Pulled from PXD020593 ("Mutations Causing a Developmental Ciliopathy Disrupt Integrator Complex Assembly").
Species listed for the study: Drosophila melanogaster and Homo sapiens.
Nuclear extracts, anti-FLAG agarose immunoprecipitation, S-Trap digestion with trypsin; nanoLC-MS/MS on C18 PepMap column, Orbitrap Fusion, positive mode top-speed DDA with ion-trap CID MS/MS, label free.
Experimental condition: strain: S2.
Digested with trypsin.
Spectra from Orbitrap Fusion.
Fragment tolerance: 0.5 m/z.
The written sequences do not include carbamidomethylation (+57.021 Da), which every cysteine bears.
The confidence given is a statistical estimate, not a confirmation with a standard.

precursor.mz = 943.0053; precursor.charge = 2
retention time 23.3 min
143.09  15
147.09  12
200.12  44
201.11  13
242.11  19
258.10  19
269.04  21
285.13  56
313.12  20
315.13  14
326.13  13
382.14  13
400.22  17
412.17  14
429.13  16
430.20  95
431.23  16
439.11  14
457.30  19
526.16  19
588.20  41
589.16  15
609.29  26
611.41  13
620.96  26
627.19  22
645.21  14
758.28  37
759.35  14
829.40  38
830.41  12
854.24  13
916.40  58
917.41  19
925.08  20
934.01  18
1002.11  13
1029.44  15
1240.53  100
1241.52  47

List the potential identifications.
AAGLSGSTPNLSAGLGTPSVK - near certain, 99%

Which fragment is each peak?
y1+ at 147.09 | y4+ at 430.20 | y6+ at 588.20 | y8+ at 758.28 | y9+ at 829.40 | y10+ at 916.40 | y11+ at 1029.44 | y13+ at 1240.53 | y13++ at 620.96 | b2+ at 143.09 | b3+ at 200.12 | b4+ at 313.12 | b5+ at 400.22 | b6+ at 457.30 | b8+ at 645.21 | y3-H2O+ at 315.13 | y4-H2O+ at 412.17 | b5-H2O+ at 382.14 | b6-H2O+ at 439.11 | b7-H2O+ at 526.16 | b8-H2O+ at 627.19 | a4+ at 285.13 | a6+ at 429.13 | prec-H2O++ at 934.01 | y4+ iso1 at 431.23 | y6+ iso1 at 589.16 | y8+ iso1 at 759.35 | y9+ iso1 at 830.41 | y10+ iso1 at 917.41 | y13+ iso1 at 1241.52